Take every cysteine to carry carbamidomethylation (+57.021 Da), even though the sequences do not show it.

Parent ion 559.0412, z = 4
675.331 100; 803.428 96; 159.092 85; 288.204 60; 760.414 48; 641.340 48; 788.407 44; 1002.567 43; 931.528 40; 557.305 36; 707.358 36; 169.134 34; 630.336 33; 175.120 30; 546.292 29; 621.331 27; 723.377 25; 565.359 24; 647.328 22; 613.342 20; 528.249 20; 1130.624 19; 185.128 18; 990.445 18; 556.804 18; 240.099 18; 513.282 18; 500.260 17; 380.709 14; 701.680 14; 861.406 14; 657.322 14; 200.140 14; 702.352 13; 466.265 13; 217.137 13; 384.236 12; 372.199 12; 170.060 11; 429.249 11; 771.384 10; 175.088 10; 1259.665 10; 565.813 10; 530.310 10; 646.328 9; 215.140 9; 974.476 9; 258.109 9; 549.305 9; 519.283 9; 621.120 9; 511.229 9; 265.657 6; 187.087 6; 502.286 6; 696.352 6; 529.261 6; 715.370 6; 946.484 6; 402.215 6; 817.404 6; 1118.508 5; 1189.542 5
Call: INREQFWEQAKKEEELR
Chance of being right: 99%
Formula: C98H153N29O31
Theoretical neutral mass: 2232.1287 Da
Precursor error: +3.1 ppm
Protein's organism: Homo sapiens
Residues whose order the peaks leave open: N2-R3
Matched peaks:
* 159.092 = imm. W
* 175.120 = y1
* 200.140 = a2
* 240.099 = int EQ-H2O
* 258.109 = int EQ
* 288.204 = y2
* 384.236 = b3
* 402.215 = y6^2
* 466.265 = y7^2
* 513.282 = b4
* 529.261 = y4-NH3
* 546.292 = y4
* 556.804 = y9-H2O^2
* 557.305 = y9-NH3^2
* 565.813 = y9^2
* 613.342 = a5
* 621.331 = y10-H2O^2
* 630.336 = y10^2
* 641.340 = b5
* 657.322 = y5-H2O
* 675.331 = y5
* 707.358 = y16^3
* 723.377 = y11^2
* 760.414 = a6
* 771.384 = b6-NH3
* 788.407 = b6
* 803.428 = y6
* 931.528 = y7
* 974.476 = b7
* 1002.567 = y8
* 1130.624 = y9
* 1259.665 = y10

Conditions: This sample is of Homo sapiens origin. Sample details: material: cultured colon cancer cells; method: Q Exactive LC-MS/MS. Protein digestion was performed with trypsin. Method used for fragmentation: HCD.